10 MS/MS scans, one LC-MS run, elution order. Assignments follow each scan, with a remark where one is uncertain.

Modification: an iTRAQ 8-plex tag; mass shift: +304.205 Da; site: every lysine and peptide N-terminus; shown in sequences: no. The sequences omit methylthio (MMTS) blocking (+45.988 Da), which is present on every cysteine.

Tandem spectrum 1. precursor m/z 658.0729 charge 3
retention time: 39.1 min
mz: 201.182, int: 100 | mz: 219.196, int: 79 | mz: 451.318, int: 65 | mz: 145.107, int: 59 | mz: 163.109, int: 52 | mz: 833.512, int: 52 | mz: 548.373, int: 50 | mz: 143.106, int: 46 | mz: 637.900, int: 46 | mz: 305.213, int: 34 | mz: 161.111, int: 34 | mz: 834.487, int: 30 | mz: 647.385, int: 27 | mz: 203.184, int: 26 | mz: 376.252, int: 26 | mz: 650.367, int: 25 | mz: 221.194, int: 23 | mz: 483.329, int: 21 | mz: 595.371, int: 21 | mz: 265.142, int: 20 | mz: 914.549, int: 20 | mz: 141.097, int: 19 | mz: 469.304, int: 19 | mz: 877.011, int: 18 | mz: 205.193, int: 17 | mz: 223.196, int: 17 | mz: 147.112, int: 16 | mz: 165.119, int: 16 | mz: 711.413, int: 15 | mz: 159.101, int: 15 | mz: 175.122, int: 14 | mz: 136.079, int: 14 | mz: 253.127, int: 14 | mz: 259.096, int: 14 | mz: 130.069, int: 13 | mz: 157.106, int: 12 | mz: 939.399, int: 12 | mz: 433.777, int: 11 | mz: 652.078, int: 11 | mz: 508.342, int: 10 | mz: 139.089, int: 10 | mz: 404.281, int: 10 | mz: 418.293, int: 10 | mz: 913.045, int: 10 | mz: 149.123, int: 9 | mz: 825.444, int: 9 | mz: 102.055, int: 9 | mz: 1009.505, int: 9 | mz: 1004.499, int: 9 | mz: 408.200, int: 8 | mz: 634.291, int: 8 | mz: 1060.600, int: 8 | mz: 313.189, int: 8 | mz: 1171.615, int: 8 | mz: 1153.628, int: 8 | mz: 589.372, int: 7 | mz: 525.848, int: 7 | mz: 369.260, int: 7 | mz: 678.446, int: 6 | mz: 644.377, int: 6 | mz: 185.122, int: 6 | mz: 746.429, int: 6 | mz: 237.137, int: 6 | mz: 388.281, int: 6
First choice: KEAIQDQVK with an M+1 precursor
Confidence in the match: 80%
Fragment ions: 102.055 -> Imm-E | 305.213 -> intact tag | 369.260 -> b1(2+) | 433.777 -> b2(2+) | 451.318 -> y1 | 469.304 -> b3(2+) | 525.848 -> b4(2+) | 647.385 -> b6(2+) | 678.446 -> y3 | 711.413 -> b7(2+)

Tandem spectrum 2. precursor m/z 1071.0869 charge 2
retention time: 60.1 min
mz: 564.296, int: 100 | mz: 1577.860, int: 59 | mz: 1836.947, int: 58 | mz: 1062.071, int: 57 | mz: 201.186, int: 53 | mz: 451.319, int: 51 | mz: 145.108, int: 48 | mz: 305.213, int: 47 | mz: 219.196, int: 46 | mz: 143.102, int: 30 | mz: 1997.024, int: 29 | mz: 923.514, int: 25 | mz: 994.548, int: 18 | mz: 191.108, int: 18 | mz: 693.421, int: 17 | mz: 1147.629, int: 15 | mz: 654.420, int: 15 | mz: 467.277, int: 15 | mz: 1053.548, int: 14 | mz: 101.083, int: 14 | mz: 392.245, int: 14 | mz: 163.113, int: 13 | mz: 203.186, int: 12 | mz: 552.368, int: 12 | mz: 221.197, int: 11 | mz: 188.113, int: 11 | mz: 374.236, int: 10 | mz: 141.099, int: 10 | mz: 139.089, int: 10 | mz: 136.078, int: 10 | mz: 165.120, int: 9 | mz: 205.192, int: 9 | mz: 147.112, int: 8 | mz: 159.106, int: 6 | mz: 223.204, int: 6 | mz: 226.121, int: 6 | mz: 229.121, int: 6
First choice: SGN(deam)GVVNTLATEGANK
Confidence in the match: 85%
PTMs: deamidation on N3; Formula: C76[13C]14H153N25[15N]2O32; Theoretical neutral mass: 2140.1585 Da; Matched intensity: 32%
Fragment ions: 305.213 -> intact tag | 392.245 -> b1 | 451.319 -> y1 | 564.296 -> b3 | 693.421 -> y4 | 923.514 -> y6 | 994.548 -> y7 | 1147.629 -> b9

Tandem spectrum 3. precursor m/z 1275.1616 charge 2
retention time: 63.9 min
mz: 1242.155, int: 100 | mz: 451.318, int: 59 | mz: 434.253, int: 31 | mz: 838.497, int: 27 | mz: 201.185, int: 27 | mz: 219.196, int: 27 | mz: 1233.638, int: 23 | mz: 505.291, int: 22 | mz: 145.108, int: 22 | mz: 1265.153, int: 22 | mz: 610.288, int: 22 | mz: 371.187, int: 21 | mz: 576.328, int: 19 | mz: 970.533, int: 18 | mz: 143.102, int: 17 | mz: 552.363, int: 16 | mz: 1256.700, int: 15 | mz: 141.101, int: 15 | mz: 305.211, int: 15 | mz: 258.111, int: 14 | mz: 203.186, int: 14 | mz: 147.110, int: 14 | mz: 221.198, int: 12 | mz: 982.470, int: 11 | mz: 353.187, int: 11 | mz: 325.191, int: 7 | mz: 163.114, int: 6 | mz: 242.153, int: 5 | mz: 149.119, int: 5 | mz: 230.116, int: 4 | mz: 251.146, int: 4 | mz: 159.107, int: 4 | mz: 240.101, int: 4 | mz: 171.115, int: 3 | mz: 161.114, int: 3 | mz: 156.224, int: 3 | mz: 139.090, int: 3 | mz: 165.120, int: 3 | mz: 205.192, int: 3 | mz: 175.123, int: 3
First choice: EAAMM(ox)QATENQALGTTQK with an M+2 precursor
Confidence in the match: 45%
Not ruled out: EAAM(ox)MQATENQALGTTQK with an M+2 precursor (prob. 30%)
The doubt is over which residue is modified.
Fragment ions under the best match: 305.211 -> intact tag | 434.253 -> b1 | 451.318 -> y1 | 505.291 -> b2 | 576.328 -> b3 | 838.497 -> y5 | 982.470 -> b6 | 1242.155 -> precursor-64(2+) | 1265.153 -> precursor-18(2+)

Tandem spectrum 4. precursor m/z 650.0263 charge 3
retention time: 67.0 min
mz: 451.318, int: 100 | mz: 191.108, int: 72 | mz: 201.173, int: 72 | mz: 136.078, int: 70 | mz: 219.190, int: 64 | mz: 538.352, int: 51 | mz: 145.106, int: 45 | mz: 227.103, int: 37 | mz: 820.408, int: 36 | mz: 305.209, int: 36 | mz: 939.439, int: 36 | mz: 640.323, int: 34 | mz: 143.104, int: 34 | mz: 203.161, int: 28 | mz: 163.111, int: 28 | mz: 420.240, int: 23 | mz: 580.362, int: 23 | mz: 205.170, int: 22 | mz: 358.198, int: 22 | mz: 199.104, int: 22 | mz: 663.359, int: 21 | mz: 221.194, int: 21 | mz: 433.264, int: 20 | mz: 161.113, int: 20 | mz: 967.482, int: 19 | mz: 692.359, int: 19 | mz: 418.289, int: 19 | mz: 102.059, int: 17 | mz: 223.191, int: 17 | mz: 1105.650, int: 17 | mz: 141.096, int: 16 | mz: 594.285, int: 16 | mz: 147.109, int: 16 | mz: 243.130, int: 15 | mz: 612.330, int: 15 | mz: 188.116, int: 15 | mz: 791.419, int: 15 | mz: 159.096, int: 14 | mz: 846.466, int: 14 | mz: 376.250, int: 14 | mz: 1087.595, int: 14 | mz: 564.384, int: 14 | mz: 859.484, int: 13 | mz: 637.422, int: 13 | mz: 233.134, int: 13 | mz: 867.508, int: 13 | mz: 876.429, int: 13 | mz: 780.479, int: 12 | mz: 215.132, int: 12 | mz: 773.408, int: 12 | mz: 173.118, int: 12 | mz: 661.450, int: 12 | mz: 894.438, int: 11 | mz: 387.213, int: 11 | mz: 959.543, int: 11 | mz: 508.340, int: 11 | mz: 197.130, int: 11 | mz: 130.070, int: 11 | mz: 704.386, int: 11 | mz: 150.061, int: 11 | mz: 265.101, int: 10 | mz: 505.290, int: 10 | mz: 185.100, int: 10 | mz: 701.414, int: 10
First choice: SGNEQFLTEVSK with an M+1 precursor
Confidence in the match: 99%
PTMs: only the fixed ones; Formula: C71[13C]14H139N21[15N]2O28; Theoretical neutral mass: 1946.0570 Da; Matched intensity: 17%; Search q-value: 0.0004; Protein: Dolichyl-diphosphooligosaccharide--protein glycosyltransferase 48 kDa subunit (LLUT_LOCUS30284, A0AAV1Y5F5)
Fragment ions: 451.318 -> y1 | 538.352 -> y2 | 637.422 -> y3 | 692.359 -> b4 | 820.408 -> b5 | 867.508 -> y5 | 967.482 -> b6

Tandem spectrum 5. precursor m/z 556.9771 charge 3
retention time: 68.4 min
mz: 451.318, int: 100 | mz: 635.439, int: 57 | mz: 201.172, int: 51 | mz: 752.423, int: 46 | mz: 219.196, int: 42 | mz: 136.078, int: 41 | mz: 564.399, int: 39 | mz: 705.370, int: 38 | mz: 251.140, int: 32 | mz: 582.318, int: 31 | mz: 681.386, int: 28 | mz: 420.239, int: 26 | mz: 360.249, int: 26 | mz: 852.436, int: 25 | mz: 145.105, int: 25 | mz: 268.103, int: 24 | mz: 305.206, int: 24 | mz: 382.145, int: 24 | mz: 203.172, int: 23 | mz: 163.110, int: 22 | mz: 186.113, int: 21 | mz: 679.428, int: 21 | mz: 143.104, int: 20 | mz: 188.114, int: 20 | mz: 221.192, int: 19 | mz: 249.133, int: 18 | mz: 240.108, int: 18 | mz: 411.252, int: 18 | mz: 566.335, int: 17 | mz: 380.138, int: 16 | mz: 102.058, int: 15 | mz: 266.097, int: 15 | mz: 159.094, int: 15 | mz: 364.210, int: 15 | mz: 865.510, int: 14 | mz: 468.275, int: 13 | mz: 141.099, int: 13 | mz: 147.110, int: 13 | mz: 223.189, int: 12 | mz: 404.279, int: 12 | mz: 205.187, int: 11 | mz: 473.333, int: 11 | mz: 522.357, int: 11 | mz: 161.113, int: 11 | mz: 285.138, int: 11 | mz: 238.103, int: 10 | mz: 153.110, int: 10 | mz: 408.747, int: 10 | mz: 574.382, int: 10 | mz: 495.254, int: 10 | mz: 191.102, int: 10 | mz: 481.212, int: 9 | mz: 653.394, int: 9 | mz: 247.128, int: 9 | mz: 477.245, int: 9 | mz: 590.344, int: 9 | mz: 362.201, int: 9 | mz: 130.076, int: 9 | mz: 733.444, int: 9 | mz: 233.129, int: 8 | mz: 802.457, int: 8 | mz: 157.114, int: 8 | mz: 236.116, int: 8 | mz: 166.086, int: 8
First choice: DGIDFHLDK with an M+1 precursor
Confidence in the match: 99%
PTMs: only the fixed ones; Formula: C61[13C]14H118N18[15N]2O22; Theoretical neutral mass: 1666.9140 Da; Matched intensity: 19%; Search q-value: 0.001
Fragment ions: 408.747 -> y4(2+) | 420.239 -> b1 | 451.318 -> y1 | 495.254 -> b6(2+) | 590.344 -> b3 | 679.428 -> y3 | 705.370 -> b4 | 852.436 -> b5

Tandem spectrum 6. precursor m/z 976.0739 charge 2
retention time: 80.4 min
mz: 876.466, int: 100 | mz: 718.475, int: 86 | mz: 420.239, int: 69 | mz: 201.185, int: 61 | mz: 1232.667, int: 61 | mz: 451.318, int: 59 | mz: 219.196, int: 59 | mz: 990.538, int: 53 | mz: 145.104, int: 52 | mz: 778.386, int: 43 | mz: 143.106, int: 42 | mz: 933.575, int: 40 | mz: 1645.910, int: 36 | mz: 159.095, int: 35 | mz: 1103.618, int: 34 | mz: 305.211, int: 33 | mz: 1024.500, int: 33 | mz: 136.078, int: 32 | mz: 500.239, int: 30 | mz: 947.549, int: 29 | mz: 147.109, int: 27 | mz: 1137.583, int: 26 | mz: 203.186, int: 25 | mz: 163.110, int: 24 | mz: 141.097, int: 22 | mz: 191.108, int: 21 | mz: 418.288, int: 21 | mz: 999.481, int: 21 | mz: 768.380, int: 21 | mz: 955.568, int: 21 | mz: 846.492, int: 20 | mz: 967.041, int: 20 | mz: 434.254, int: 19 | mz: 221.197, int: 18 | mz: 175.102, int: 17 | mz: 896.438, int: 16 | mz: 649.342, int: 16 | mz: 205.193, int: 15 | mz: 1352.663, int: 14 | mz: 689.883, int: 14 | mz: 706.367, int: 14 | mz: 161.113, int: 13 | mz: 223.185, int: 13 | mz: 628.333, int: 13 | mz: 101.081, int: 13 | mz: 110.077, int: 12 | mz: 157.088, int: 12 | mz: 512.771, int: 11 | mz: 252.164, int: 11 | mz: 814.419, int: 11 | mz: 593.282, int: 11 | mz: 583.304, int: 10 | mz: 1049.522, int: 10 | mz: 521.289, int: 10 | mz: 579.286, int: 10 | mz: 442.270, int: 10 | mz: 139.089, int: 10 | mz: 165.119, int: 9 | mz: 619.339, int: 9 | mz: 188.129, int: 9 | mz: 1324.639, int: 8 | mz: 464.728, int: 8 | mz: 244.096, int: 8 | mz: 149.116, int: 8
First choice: DTQEVLLEPGLK with an M+1 precursor
Confidence in the match: 99%
PTMs: only the fixed ones; Formula: C73[13C]14H148N20[15N]2O27; Theoretical neutral mass: 1949.1295 Da; Matched intensity: 28%; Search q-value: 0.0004
Fragment ions: 305.211 -> intact tag | 420.239 -> b1 | 451.318 -> y1 | 521.289 -> b2 | 649.342 -> b3 | 718.475 -> y4 | 778.386 -> b4 | 990.538 -> b6 | 1103.618 -> b7 | 1232.667 -> b8

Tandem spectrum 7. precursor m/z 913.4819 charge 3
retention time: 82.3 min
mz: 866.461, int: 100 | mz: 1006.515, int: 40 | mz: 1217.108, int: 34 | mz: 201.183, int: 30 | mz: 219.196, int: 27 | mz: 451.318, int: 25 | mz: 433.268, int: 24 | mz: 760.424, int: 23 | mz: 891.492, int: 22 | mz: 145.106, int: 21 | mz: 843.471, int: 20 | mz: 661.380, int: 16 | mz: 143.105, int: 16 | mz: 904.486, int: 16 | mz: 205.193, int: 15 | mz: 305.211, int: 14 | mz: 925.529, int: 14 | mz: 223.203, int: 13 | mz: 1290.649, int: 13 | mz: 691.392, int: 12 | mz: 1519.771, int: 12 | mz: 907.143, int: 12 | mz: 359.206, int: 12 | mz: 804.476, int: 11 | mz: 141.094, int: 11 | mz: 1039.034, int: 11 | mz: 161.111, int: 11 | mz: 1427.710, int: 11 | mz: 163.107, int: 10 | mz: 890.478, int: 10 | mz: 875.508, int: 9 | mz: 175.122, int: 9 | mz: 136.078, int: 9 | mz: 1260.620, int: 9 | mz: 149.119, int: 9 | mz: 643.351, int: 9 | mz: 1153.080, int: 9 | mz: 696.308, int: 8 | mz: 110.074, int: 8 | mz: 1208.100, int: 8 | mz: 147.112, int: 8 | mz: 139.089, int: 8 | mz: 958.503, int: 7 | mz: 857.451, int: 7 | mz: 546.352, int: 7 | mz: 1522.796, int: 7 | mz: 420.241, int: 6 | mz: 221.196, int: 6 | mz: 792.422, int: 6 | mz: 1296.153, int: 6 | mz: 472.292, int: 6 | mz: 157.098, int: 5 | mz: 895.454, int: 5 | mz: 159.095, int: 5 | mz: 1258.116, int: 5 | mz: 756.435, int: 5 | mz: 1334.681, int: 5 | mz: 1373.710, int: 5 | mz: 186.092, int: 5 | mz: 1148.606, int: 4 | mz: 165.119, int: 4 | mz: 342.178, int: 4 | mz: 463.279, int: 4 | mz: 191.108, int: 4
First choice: QLN(deam)MVDPDEKDSIGNLPSR with an M+1 precursor
Confidence in the match: 90%
PTMs: deamidation on N3; Formula: C102[13C]14H193N31[15N]2O40S; Theoretical neutral mass: 2736.4214 Da; Matched intensity: 45%; Protein: Peroxiredoxin (LLUT_LOCUS25857, A0AAV1XU52)
Fragment ions: 175.122 -> y1 | 305.211 -> intact tag | 342.178 -> y3-17 | 359.206 -> y3 | 433.268 -> b1 | 472.292 -> y4 | 546.352 -> b2 | 643.351 -> y6 | 661.380 -> b3 | 756.435 -> y7 | 760.424 -> y11(2+) | 792.422 -> b4 | 843.471 -> y8 | 857.451 -> y13-18(2+) | 866.461 -> y13(2+) | 890.478 -> b10(2+) | 891.492 -> b5 | 907.143 -> precursor-18(3+) | 958.503 -> y9 | 1006.515 -> b6 | 1039.034 -> y16(2+) | 1153.080 -> y18(2+)

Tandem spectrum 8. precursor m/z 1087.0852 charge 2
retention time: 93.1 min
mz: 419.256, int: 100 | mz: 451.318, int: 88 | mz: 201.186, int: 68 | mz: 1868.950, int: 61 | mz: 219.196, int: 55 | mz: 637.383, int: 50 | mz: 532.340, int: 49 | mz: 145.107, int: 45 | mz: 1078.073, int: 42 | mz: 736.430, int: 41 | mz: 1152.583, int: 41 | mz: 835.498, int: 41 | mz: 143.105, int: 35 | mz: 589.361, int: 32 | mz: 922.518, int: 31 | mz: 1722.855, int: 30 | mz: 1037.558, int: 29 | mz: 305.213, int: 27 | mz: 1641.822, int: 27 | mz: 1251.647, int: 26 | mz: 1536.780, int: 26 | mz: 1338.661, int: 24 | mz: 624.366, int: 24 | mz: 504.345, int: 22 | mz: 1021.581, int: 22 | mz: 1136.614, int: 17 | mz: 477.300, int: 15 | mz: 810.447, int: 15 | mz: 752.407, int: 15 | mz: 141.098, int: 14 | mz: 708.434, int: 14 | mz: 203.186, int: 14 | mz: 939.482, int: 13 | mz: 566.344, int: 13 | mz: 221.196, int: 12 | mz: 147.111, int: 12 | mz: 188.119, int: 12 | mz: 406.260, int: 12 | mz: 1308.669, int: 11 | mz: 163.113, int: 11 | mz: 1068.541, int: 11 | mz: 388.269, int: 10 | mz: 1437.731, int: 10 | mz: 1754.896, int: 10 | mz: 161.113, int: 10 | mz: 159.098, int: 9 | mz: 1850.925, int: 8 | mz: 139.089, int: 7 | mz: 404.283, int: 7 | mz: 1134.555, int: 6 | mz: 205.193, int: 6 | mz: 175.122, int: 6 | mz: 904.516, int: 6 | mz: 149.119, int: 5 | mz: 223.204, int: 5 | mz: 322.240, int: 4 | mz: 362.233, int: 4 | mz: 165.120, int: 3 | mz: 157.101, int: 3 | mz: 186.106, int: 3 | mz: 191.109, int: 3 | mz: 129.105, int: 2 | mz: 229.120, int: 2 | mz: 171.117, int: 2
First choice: NIGFVSDDVGLDADK
Confidence in the match: 75%
Fragment ions: 229.120 -> int LD | 305.213 -> intact tag | 419.256 -> b1 | 451.318 -> y1 | 504.345 -> a2 | 532.340 -> b2 | 566.344 -> y2 | 589.361 -> b3 | 637.383 -> y3 | 708.434 -> a4 | 736.430 -> b4 | 752.407 -> y4 | 835.498 -> b5 | 904.516 -> b6-18 | 922.518 -> b6 | 1021.581 -> y7 | 1037.558 -> b7 | 1078.073 -> precursor-18(2+) | 1136.614 -> y8 | 1152.583 -> b8 | 1251.647 -> b9 | 1308.669 -> b10 | 1338.661 -> y10 | 1437.731 -> y11 | 1536.780 -> b12 | 1641.822 -> y13 | 1722.855 -> b14 | 1754.896 -> y14

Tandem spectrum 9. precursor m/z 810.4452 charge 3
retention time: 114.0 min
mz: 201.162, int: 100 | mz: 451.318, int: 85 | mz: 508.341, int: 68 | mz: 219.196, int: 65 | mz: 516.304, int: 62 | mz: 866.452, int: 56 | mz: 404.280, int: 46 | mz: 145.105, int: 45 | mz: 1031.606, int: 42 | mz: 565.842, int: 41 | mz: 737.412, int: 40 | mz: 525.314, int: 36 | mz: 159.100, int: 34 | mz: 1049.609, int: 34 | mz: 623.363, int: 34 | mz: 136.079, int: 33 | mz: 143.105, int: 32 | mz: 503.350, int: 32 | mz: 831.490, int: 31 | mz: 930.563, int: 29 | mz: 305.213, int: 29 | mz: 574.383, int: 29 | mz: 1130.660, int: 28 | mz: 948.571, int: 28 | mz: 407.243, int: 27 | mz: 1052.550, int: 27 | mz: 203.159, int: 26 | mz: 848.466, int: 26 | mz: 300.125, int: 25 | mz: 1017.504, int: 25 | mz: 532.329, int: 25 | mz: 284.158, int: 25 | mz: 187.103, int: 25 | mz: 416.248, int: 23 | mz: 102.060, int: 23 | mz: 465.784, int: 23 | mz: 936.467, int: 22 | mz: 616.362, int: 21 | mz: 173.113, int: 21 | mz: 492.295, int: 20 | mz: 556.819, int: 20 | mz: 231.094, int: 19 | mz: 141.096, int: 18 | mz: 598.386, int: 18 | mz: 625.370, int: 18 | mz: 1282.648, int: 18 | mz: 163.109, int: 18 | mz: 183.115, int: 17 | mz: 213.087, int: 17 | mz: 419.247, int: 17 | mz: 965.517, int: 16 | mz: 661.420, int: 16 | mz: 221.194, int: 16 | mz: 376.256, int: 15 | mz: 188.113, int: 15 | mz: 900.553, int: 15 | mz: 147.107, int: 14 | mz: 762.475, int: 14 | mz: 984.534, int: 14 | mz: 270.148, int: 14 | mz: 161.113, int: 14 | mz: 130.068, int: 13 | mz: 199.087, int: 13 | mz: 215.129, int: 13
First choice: NLPATVTEAEIEQEFK with an M+2 precursor
Confidence in the match: 45%
Fragment ions: 305.213 -> intact tag | 419.247 -> y4-18(2+) | 451.318 -> y1 | 532.329 -> b2 | 598.386 -> y2 | 900.553 -> b6 | 984.534 -> y5

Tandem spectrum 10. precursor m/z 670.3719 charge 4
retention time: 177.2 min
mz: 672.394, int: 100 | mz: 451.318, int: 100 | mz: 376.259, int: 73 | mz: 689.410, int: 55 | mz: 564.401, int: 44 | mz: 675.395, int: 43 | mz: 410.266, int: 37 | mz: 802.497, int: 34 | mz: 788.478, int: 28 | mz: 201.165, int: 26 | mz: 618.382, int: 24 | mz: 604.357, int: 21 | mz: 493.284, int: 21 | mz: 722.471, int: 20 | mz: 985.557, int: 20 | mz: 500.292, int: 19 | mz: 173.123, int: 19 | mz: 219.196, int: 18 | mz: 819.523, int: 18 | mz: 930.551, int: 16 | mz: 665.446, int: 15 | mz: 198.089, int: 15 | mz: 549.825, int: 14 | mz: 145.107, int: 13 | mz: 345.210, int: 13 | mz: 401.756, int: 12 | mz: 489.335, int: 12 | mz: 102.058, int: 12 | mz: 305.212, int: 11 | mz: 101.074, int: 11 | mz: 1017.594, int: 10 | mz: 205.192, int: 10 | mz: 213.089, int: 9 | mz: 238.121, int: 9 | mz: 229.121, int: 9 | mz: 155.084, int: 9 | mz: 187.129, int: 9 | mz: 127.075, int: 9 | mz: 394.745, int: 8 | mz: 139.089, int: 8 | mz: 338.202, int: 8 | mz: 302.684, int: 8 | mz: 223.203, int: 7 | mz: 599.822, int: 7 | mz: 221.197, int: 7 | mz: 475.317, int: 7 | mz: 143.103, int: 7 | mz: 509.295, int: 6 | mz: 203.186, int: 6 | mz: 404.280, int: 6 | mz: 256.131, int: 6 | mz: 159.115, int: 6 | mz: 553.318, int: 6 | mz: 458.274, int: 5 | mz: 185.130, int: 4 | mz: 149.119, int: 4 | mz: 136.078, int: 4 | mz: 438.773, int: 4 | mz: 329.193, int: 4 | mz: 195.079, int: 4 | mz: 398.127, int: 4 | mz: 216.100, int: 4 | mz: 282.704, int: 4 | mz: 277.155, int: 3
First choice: AVEAIQSIETVEGNGGPGTIK
Confidence in the match: 75%
Not ruled out: AVEAIQSVENVEGNGGPGTIK with an M+1 precursor (prob. 5%)
More than one peptide fits the precursor and some of the fragments.
Fragment ions under the best match: 256.131 -> int PGT | 282.704 -> y2(2+) | 305.212 -> intact tag | 401.756 -> y5-17(2+) | 410.266 -> y5(2+) | 438.773 -> y6(2+) | 451.318 -> y1 | 458.274 -> y7-18(2+) | 475.317 -> b2 | 564.401 -> y2 | 604.357 -> b3 | 665.446 -> y3 | 675.395 -> b4 | 722.471 -> y4 | 788.478 -> b5 | 802.497 -> y5-17 | 819.523 -> y5 | 985.557 -> b7-18

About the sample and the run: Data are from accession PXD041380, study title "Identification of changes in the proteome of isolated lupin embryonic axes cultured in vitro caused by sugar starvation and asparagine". Species listed for the study: Lupinus albus and Lupinus mutabilis. The study asks how sugar starvation and asparagine feeding change the proteome of lupin embryonic axes, with a focus on lipid breakdown, peroxisomes and autophagy. Embryonic axes of white lupin and Andean lupin were isolated from imbibed seeds and cultured for 96 h in the dark on Heller medium with or without 60 mM sucrose, each with or without 35 mM asparagine. Proteins were compared by multiplexed iTRAQ labelling in three independent experiments. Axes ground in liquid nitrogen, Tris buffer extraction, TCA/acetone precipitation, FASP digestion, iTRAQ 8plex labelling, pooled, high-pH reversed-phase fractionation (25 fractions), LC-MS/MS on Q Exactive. Proteins were digested with trypsin. MS used: Q Exactive.